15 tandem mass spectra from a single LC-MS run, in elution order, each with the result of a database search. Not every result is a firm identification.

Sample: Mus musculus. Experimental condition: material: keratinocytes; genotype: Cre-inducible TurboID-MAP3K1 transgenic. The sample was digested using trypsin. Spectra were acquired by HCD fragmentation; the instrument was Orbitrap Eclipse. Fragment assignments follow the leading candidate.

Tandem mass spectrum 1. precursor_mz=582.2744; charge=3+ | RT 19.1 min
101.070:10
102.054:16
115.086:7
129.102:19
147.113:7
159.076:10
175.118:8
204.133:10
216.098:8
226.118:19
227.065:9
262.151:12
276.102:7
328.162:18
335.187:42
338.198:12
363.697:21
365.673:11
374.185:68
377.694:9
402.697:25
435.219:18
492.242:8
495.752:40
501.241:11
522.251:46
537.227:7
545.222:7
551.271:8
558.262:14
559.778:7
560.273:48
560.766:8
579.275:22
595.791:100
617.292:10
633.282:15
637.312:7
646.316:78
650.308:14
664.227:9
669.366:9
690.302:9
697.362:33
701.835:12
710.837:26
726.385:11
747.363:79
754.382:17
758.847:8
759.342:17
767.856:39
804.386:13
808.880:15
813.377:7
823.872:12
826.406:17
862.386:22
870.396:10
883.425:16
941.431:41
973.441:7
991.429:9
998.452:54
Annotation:
101.070: a2
102.054: E immonium
129.102: y1-H2O
147.113: y1
204.133: y2
216.098: b3
328.162: b6²⁺
365.673: y8-NH3²⁺
374.185: y8²⁺
377.694: b7²⁺
435.219: y5
522.251: y6
558.262: b5
633.282: y7-NH3
637.312: b6-H2O
650.308: y7
726.385: a7
747.363: y8
754.382: b7
808.880: y15²⁺
862.386: y9
883.425: b8
991.429: y10
998.452: b9
Potential peptides:
* AGSRE[+57.0215]PVEDPQSGSSGK: 0.45
* [+57.0215]-AGSREPVEDPQSGSSGK: 0.30
Neutral mass: 1743.801 Da

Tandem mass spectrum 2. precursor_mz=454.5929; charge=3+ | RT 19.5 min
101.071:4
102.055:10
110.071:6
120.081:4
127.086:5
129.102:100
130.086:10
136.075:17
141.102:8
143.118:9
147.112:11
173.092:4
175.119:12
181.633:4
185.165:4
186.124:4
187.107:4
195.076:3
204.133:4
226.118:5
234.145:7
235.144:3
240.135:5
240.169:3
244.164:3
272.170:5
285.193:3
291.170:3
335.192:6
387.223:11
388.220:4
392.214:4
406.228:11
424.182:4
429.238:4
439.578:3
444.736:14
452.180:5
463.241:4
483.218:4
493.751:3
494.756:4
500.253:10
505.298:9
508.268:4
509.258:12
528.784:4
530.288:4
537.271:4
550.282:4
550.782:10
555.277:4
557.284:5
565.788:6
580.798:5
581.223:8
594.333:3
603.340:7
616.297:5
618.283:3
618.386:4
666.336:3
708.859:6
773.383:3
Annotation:
102.055: E immonium
129.102: a1
130.086: y1-NH3
147.112: y1
173.092: AT internal
234.145: y2
285.193: b2
335.192: y3
388.220: y4-H2O
406.228: y4
429.238: b7²⁺
505.298: y5
530.288: y10-H2O²⁺
594.333: y11-H2O²⁺
603.340: y11²⁺
616.297: b5
618.386: y6
Potential peptides:
* [+57.0215]-VKESDKLVATSK: 0.85
Elemental formula: C58H104N16O21
Mass error: +0.5 ppm
Matched intensity: 44%
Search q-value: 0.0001
Neutral mass: 1360.757 Da

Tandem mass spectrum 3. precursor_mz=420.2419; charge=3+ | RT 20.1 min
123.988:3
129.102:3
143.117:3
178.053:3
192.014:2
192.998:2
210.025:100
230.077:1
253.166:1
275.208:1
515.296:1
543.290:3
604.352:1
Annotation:
129.102: y1-H2O
253.166: b2-NH3
275.208: y2
515.296: a4
543.290: b4
Potential peptides:
* LRSE[+57.0215]IDNVKK: 0.30
* [+57.0215]-LRSEIDNVKK: 0.05
Neutral mass: 1257.704 Da

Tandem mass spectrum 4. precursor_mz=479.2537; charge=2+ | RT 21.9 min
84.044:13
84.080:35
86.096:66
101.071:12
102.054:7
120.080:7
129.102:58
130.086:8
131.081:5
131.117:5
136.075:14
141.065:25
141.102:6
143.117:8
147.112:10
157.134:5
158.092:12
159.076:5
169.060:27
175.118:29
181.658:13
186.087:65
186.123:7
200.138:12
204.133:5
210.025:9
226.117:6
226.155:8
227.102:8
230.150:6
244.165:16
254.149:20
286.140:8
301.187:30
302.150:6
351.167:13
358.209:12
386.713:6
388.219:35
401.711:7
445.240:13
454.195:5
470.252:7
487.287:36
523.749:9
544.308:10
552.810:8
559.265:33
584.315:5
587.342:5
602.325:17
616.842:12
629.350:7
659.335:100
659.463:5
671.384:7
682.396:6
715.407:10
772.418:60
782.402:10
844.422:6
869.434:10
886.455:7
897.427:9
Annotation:
84.080: K-NH3 immonium
86.096: L/I immonium
129.102: y1-H2O
130.086: y1-NH3
147.112: y1
158.092: a2
169.060: b2-NH3
186.087: b2
226.155: y2-H2O
244.165: y2
286.140: ID[+57.0215] internal
301.187: y3
386.713: y7²⁺
388.219: y4
454.195: b4-NH3
470.252: precursor-H2O²⁺
487.287: y5
659.335: y6
772.418: y7
869.434: y8-NH3
886.455: y8
Potential peptides:
* ANID[+57.0215]VSGPK: 0.75
Neutral mass: 956.493 Da

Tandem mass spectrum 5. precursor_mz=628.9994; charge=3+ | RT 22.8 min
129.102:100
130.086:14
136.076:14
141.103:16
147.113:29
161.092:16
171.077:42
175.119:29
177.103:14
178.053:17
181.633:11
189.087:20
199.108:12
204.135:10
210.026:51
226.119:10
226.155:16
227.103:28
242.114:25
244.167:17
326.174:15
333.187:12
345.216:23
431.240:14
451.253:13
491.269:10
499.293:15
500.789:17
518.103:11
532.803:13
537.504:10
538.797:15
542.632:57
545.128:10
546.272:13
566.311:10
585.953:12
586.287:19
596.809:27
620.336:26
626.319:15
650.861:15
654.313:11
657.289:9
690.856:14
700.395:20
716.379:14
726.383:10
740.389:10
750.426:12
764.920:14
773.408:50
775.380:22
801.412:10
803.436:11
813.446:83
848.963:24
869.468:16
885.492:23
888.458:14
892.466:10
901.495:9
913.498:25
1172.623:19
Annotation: none
Potential peptides: no confident match
Neutral mass: 1883.976 Da

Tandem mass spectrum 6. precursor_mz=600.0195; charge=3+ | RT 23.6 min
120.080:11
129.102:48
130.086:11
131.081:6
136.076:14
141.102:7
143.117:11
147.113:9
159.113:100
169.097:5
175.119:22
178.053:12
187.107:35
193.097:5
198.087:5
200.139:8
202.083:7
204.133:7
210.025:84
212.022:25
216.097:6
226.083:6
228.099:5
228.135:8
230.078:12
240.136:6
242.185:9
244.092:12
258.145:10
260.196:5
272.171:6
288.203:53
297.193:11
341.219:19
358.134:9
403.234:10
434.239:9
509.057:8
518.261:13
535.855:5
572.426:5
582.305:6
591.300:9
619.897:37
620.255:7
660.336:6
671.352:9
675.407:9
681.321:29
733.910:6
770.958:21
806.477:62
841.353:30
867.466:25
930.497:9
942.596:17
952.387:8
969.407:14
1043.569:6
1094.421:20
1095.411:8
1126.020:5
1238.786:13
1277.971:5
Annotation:
129.102: y1-H2O
130.086: y1-NH3
147.113: y1
159.113: a2
169.097: b2-H2O
187.107: b2
240.136: b3-H2O
258.145: b3
297.193: PAK internal
535.855: y9²⁺
619.897: y11²⁺
675.407: y12-NH3²⁺
770.958: y14²⁺
806.477: y15²⁺
942.596: y8
1238.786: y11
Potential peptides:
* SVASSQPAKPTK[+57.0215]VTLVK: 0.35
Neutral mass: 1797.037 Da

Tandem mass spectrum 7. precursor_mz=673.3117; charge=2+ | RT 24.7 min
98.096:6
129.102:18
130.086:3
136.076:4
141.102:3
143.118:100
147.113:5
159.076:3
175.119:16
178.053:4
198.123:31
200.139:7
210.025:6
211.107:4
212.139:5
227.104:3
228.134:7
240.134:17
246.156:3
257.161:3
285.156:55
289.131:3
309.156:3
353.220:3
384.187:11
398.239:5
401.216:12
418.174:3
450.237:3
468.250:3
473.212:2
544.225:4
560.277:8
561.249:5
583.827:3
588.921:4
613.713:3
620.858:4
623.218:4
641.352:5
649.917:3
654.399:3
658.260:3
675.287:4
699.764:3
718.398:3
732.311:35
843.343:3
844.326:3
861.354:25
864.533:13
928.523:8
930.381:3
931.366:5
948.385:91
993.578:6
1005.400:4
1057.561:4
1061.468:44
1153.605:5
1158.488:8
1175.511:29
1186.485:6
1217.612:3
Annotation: none
Potential peptides: unidentified
Neutral mass: 1344.609 Da

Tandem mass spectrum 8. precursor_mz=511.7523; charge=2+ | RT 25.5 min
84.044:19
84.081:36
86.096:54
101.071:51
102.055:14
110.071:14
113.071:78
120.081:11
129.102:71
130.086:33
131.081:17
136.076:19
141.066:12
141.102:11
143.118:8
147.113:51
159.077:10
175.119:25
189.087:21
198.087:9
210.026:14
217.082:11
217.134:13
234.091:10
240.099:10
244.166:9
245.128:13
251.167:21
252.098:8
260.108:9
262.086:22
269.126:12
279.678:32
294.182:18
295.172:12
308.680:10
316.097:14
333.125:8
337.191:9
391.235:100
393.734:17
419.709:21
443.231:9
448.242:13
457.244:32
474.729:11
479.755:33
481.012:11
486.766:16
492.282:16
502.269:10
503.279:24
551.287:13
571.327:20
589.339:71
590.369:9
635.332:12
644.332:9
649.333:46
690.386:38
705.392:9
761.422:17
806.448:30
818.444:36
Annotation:
84.081: K-NH3 immonium
120.081: F immonium
129.102: y1-H2O
130.086: y1-NH3
147.113: y1
198.087: b2-CH4SO
234.091: a2
262.086: b2
269.126: b3-CH4SO
294.182: y2
295.172: y5²⁺
333.125: b3
391.235: y3
443.231: PTPF internal
479.755: precursor-CH4SO²⁺
492.282: y4
571.327: y5-H2O
589.339: y5
690.386: y6
761.422: y7
818.444: y8
Potential peptides:
* [+57.0215]-M[+15.9949]GATPTPFK: 0.90
Elemental formula: C45H71N11O14S
Mass error: -0.2 ppm
Matched intensity: 44%
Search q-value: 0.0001
Neutral mass: 1021.490 Da

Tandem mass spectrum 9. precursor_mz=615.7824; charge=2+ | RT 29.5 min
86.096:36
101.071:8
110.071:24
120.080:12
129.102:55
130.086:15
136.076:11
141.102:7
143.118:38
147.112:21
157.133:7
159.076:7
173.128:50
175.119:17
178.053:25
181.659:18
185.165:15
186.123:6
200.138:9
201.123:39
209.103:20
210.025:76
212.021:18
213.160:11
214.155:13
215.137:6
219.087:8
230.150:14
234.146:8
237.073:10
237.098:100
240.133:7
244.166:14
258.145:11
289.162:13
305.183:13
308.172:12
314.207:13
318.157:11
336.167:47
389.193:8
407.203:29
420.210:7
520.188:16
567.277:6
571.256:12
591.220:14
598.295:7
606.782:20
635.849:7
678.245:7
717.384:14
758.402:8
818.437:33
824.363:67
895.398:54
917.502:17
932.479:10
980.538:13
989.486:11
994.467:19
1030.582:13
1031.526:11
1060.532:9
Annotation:
110.071: H immonium
120.080: F immonium
129.102: y1-H2O
130.086: y1-NH3
147.112: y1
209.103: a2
219.087: b2-H2O
234.146: y2
237.098: b2
305.183: y3
308.172: a3
318.157: b3-H2O
336.167: b3
389.193: b4-H2O
407.203: b4
420.210: y4
520.188: PC[+57.0215]FD internal
567.277: y5
591.220: PC[+57.0215]FDA internal
606.782: precursor-H2O²⁺
824.363: y7
895.398: y8
994.467: y9
Potential peptides:
* [+27.9949]-AHVAPC[+57.0215]FDASK: 0.85
Elemental formula: C53H79N15O17S
Mass error: +0.3 ppm
Matched intensity: 47%
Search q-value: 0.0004
Neutral mass: 1229.550 Da

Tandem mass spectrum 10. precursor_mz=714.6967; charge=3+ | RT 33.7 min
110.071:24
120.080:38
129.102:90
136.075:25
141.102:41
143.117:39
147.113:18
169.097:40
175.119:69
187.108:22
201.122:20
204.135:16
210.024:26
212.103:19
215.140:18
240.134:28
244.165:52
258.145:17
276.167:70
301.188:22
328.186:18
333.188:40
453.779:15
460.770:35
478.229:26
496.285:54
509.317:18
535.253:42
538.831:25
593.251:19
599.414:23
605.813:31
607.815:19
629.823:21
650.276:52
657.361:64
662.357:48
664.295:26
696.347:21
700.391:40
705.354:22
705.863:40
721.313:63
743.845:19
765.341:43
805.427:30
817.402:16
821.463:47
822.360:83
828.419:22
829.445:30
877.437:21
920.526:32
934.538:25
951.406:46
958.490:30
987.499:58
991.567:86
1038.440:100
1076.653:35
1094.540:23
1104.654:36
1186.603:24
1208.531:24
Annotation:
141.102: a2
169.097: b2
175.119: y1
201.122: LS internal
212.103: PGG internal
215.140: TL internal
240.134: b3
258.145: GLS internal
276.167: y2
496.285: b11²⁺
509.317: b5
535.253: y4
650.276: y5
721.313: y6
821.463: b9
822.360: y7
934.538: b10
951.406: y8
987.499: y19²⁺
991.567: b11
1038.440: y9
1076.653: a12
1104.654: b12
1208.531: y11
Potential peptides:
* APAIRPGGTLGLSETADSD[+57.0215]TR: 0.40
* APAIRPGGTLGLSETAD[+57.0215]SDTR: 0.30
Neutral mass: 2141.068 Da

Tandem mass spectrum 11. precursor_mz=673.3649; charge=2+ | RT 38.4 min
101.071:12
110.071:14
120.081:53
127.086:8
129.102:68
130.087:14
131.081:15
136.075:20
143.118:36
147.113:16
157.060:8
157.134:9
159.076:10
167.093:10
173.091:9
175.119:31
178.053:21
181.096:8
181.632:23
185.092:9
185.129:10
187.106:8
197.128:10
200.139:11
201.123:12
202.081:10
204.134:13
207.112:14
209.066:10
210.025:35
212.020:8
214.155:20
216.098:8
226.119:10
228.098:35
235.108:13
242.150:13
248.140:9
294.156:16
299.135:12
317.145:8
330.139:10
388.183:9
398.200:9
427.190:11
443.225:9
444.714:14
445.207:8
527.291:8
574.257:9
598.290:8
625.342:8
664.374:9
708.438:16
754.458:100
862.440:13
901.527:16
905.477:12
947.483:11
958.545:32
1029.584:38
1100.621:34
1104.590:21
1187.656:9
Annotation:
101.071: Q immonium
120.081: F immonium
131.081: a1
159.076: b1
175.119: y1
228.098: b2-H2O
242.150: VAA internal
299.135: b3-H2O
317.145: b3
388.183: b4
427.190: b5-H2O
445.207: b5
527.291: y5-NH3
574.257: b6-H2O
754.458: y7
901.527: y8
958.545: y9
1029.584: y10
1100.621: y11
1187.656: y12
Potential peptides:
* [+57.0215]-TSAAGFPLVAAQR: 0.80
Neutral mass: 1344.715 Da

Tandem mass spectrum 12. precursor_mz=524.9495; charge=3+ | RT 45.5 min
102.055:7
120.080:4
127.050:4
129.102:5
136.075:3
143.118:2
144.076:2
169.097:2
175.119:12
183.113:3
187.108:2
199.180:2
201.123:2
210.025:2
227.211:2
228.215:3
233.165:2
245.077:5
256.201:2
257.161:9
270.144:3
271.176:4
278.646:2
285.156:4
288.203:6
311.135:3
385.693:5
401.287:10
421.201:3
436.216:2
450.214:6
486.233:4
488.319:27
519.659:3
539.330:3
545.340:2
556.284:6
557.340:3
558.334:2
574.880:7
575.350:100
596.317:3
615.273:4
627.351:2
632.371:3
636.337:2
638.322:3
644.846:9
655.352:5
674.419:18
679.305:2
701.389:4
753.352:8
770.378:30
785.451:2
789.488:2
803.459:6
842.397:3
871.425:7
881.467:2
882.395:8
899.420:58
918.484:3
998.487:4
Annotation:
102.055: E immonium
144.076: a1
169.097: VS-H2O internal
175.119: y1
183.113: SL-H2O internal
187.108: VS internal
201.123: SL internal
245.077: DE internal
257.161: a2
271.176: y2-NH3
278.646: b4²⁺
285.156: b2
288.203: y2
385.693: b6²⁺
401.287: y3
450.214: b7²⁺
486.233: RDVD internal
488.319: y4
556.284: b4
557.340: y5-H2O
575.350: y5
636.337: y11-NH3²⁺
638.322: b5-NH3
644.846: y11²⁺
655.352: b5
674.419: y6
701.389: y12²⁺
753.352: b6-NH3
770.378: b6
785.451: y7-H2O
803.459: y7
871.425: a7
882.395: b7-NH3
899.420: b7
918.484: y8
998.487: b8
Potential peptides:
* [+57.0215]-NLRDVDEVSSLLR: 0.90
Elemental formula: C65H113N21O24
Mass error: -0.0 ppm
Matched intensity: 83%
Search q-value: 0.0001
Neutral mass: 1571.827 Da

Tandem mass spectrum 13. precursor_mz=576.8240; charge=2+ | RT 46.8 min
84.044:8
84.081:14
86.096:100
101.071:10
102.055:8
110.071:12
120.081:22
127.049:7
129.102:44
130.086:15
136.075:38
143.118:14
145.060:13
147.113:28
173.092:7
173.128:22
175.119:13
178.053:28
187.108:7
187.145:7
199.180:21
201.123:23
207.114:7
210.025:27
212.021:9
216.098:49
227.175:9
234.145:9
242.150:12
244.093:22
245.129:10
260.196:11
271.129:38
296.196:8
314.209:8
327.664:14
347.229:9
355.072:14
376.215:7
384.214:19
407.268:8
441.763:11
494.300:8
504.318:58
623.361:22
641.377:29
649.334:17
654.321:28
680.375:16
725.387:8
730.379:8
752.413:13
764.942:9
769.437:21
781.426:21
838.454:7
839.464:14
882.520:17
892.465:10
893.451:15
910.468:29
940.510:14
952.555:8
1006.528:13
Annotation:
84.044: E-H2O immonium
84.081: K-NH3 immonium
86.096: L/I immonium
101.071: Q immonium
102.055: E immonium
110.071: H immonium
120.081: F immonium
129.102: y1-H2O
130.086: y1-NH3
147.113: y1
260.196: y2
271.129: b2
384.214: b3
407.268: y3
441.763: y7²⁺
504.318: y4
641.377: y5
649.334: b5
752.413: y6-NH3
769.437: y6
882.520: y7
893.451: b7
1006.528: b8
Potential peptides:
* [+27.9949]-ELLQHPFLK: 0.85
Elemental formula: C55H85N13O14
Mass error: -0.4 ppm
Matched intensity: 46%
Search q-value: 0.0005
Neutral mass: 1151.633 Da

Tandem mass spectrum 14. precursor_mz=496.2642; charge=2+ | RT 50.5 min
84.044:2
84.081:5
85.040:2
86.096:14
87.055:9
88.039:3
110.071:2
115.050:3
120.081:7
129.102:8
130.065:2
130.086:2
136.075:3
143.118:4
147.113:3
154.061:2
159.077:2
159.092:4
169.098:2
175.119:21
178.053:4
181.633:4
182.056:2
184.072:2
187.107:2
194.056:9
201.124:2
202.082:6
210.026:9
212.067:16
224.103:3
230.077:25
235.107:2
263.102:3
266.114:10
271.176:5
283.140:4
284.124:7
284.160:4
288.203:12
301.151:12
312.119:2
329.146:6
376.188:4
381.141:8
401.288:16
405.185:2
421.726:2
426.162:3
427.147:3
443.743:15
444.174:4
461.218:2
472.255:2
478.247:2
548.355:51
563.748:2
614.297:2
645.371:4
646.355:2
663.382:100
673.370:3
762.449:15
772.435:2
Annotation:
86.096: L/I immonium
87.055: N immonium
88.039: a1
120.081: F immonium
175.119: y1
202.082: a2
212.067: b2-H2O
230.077: b2
235.107: DF-CO internal
263.102: DF internal
271.176: y2-NH3
288.203: y2
301.151: a3
312.119: b3-NH3
329.146: b3
376.188: DFL internal
401.288: y3
426.162: b4-H2O
427.147: b4-NH3
444.174: b4
548.355: y4
645.371: y5-H2O
646.355: y5-NH3
663.382: y5
762.449: y6
Potential peptides:
* [+27.9949]-SNVDFLLR: 0.80
* S[+27.9949]NVDFLLR: 0.05
Neutral mass: 990.514 Da

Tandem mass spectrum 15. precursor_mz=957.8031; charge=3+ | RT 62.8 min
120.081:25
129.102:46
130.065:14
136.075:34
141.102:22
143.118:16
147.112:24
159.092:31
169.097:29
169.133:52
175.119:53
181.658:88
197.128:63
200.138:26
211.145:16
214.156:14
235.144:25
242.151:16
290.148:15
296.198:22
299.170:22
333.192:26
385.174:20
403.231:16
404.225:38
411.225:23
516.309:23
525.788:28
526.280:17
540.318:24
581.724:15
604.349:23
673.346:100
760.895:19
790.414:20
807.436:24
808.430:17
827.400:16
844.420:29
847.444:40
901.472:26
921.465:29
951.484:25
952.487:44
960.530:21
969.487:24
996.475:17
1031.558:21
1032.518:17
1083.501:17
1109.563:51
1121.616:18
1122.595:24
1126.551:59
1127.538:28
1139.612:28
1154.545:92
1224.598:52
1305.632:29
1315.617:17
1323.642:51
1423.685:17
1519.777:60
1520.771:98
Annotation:
129.102: y1-H2O
136.075: Y immonium
147.112: y1
159.092: W immonium
242.151: ALG internal
333.192: y2
385.174: PATD internal
604.349: y5
790.414: y6
847.444: y7
960.530: y8
996.475: b8
1031.558: y9
1083.501: b9
1126.551: a10
1154.545: b10
1423.685: b13
Potential peptides:
* [+27.9949]-YVLTGRYDSAPATDGSGTALGWTVAWK: 0.30
Neutral mass: 2870.387 Da